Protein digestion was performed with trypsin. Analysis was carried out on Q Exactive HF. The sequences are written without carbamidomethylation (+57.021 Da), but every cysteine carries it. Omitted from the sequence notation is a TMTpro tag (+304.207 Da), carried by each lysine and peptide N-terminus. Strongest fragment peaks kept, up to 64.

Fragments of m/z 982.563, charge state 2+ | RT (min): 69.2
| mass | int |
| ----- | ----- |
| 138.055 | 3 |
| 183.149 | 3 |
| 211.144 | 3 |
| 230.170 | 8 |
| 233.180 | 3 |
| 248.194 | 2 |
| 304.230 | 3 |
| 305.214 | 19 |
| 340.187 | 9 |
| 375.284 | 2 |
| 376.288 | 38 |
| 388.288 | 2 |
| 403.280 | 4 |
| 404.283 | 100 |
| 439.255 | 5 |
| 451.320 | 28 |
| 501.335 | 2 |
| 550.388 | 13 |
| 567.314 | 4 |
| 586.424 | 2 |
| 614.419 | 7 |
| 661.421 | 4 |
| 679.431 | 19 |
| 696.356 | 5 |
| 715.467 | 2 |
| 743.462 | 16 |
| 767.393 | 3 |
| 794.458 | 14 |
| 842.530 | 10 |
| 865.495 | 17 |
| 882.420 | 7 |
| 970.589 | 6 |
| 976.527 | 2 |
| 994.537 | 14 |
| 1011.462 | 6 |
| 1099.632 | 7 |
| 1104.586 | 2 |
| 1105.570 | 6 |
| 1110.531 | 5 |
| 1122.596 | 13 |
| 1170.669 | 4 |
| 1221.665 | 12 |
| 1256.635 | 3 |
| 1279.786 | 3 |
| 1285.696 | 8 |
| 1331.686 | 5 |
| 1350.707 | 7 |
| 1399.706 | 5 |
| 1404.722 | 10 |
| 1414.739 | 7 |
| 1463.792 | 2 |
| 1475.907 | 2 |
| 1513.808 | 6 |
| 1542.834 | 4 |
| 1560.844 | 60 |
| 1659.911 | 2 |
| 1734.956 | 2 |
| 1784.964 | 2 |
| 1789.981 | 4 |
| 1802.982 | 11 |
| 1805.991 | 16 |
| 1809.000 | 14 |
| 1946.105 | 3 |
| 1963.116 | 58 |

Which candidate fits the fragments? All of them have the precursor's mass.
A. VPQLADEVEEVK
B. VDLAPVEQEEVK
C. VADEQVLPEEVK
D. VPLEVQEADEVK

Choice D (VPLEVQEADEVK). Matched ions (b and y): 10 for A, 8 for B, 8 for C and 22 for D.

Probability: 99%
Labelled peaks: 183.15 PL-CO internal, 211.14 PL internal, 305.21 intact tag, 340.19 PLE internal, 376.29 a1, 404.28 b1, 439.26 PLEV internal, 451.32 y1, 501.34 b2, 550.39 y2, 567.31 PLEVQ internal, 586.42 a3, 614.42 b3, 661.42 y3-H2O, 679.43 y3, 696.36 PLEVQE internal, 715.47 a4, 743.46 b4, 794.46 y4, 842.53 b5, 865.50 y5, 970.59 b6, 976.53 y6-H2O, 994.54 y6, 1099.63 b7, 1104.59 y7-H2O, 1105.57 y7-NH3, 1122.60 y7, 1170.67 b8, 1221.67 y8, 1285.70 b9, 1350.71 y9, 1414.74 b10, 1463.79 y10, 1513.81 b11, 1542.83 y11-H2O, 1560.84 y11